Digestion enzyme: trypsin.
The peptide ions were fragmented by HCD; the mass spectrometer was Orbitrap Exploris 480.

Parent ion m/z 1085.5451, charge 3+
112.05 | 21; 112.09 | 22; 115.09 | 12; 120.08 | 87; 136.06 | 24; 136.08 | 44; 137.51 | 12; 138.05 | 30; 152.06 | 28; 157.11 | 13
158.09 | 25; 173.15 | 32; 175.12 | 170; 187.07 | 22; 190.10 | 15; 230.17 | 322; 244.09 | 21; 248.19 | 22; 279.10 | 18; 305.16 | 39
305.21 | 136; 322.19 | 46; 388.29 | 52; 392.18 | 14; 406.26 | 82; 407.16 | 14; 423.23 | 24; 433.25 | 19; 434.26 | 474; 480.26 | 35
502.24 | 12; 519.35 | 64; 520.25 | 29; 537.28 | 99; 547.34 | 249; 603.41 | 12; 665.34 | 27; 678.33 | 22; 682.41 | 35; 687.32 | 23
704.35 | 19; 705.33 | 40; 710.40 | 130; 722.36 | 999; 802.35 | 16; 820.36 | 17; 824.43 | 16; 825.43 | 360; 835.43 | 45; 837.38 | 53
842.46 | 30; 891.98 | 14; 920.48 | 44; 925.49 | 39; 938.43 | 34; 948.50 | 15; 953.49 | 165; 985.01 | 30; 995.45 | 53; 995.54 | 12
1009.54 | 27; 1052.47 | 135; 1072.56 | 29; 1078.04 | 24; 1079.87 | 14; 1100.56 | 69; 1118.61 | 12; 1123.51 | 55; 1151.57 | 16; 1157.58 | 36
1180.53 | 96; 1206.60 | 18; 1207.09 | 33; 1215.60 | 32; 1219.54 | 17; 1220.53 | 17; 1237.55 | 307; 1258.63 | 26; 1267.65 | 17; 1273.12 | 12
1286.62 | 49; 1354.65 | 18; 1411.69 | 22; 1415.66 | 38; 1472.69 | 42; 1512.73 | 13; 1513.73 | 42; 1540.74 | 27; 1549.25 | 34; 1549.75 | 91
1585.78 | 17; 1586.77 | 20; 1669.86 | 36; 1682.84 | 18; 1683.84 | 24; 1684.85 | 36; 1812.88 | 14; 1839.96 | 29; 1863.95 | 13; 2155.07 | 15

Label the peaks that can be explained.
immonium R-NH3 (112.09) | immonium F (120.08) | immonium Y (136.08) | y1-H2O (157.11) | y1-NH3 (158.09) | y1 (175.12) | internal GE (187.07) | internal DQ (244.09) | internal YD (279.10) | y2-NH3 (305.16) | cleaved tag (305.21) | y2 (322.19) | internal IYD (392.18) | a1 (406.26) | internal YDQ (407.16) | y3 (423.23) | b1 (434.26) | y4 (480.26) | a2 (519.35) | y5-NH3 (520.25) | y5 (537.28) | b2 (547.34) | internal GLK(tmtpro) (603.41) | y6 (665.34) | a3 (682.41) | y7-H2O (704.35) | y7-NH3 (705.33) | b3 (710.40) | y7 (722.36) | y8-NH3 (820.36) | b4 (825.43) | y15(2+) (835.43) | y8 (837.38) | y16(2+) (891.98) | y17(2+) (920.48) | a5 (925.49) | y9 (938.43) | b5 (953.49) | y18(2+) (985.01) | y10 (995.45) | b12(2+) (1009.54) | y11 (1052.47) | a6 (1072.56) | y20(2+) (1078.04) | precursor-NH3(3+) (1079.87) | b6 (1100.56) | y12 (1123.51) | y21(2+) (1151.57) | b7 (1157.58) | y13 (1180.53) | y22-H2O(2+) (1206.60) | y22-NH3(2+) (1207.09) | y22(2+) (1215.60) | y14-H2O (1219.54) | y14-NH3 (1220.53) | y14 (1237.55) | b19-NH3(2+) (1258.63) | y23(2+) (1273.12) | b8 (1286.62) | y24(2+) (1354.65) | b9 (1415.66) | b10 (1472.69) | b25(2+) (1540.74) | b11 (1585.78) | b11 M+1 (1586.77) | y15 (1669.86) | y17 (1839.96) | y20 (2155.07)

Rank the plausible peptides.
(tmtpro)-EIYDQFGEEGLK(tmtpro)GGAGGTDGQGGTFR
Est. probability: 0.99

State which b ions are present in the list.
b1, b2, b3, b4, b5, b6, b7, b8, b9, b10, b11, b12 and b25.

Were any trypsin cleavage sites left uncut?
1, namely after K12.

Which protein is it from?
DnaJ homolog subfamily B member 4 (DNAJB4, Q9UDY4), residues 62 to 87.

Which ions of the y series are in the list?
y1, y2, y3, y4, y5, y6, y7, y8, y9, y10, y11, y12, y13, y14, y15, y16, y17, y18, y20, y21, y22, y23 and y24.